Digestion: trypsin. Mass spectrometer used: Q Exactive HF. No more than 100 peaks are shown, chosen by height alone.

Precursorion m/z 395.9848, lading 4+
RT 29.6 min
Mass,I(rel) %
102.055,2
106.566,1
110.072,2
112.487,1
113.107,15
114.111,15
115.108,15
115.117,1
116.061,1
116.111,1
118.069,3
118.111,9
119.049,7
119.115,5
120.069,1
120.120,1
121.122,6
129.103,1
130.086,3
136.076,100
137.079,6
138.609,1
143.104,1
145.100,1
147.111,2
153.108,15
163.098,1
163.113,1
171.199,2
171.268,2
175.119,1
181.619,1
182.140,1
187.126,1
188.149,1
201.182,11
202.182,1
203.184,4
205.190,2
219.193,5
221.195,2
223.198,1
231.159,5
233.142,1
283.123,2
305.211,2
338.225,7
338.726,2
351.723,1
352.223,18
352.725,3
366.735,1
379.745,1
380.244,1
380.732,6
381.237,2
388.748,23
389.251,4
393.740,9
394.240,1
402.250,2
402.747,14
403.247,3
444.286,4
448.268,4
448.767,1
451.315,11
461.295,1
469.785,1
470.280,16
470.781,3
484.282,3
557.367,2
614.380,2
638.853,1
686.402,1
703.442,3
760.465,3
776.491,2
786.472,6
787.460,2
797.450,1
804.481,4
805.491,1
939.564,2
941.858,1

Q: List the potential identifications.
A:
1) (+304.21)-RLETYYK(+304.21), probability 98%

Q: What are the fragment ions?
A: 451.315 is y1, 614.380 is y2, 231.159 is b1 2+, 703.442 is b3, 352.223 is b3 2+, 804.481 is b4, 402.747 is b4 2+, 484.282 is b5 2+, 557.367 is b2-NH3, 686.402 is b3-NH3, 786.472 is b4-H2O, 787.460 is b4-NH3, 393.740 is b4-H2O 2+, 776.491 is a4, 102.055 is E immonium, 136.076 is Y immonium, 305.211 is intact tag, 113.107 is tag reporter, 114.111 is tag reporter, 115.108 is tag reporter, 115.117 is tag reporter, 116.111 is tag reporter, 118.111 is tag reporter, 119.115 is tag reporter, 120.120 is tag reporter, 121.122 is tag reporter, 137.079 is Y immonium 13C, 352.725 is b3 2+ 13C, 394.240 is b4-H2O 2+ 13C, 403.247 is b4 2+ 13C, 805.491 is b4 13C

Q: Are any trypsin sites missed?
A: 1 left uncut: after R1.